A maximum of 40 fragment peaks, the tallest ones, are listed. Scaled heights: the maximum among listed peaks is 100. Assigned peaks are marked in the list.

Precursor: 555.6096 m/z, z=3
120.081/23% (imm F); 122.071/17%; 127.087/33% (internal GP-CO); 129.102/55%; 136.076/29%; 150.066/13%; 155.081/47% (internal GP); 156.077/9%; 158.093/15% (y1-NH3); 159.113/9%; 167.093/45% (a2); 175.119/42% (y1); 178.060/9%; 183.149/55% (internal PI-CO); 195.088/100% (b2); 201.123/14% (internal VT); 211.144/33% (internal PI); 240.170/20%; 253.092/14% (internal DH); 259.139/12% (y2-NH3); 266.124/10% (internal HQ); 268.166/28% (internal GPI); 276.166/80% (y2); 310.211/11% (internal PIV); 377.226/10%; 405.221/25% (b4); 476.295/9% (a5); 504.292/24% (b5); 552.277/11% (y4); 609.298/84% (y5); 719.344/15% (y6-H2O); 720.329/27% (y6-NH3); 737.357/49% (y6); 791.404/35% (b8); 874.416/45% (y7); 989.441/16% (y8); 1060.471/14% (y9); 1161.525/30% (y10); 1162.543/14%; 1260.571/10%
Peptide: HGPIVTADHQGFETR 99%
Precursor mass error: +0.2 ppm
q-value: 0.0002

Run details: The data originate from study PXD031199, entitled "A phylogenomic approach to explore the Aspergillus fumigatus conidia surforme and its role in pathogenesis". Sample conditions: material: conidial surface peptides (trypsin shaving); medium: potato dextrose agar. Protease used: trypsin. These spectra were measured on Q Exactive HF.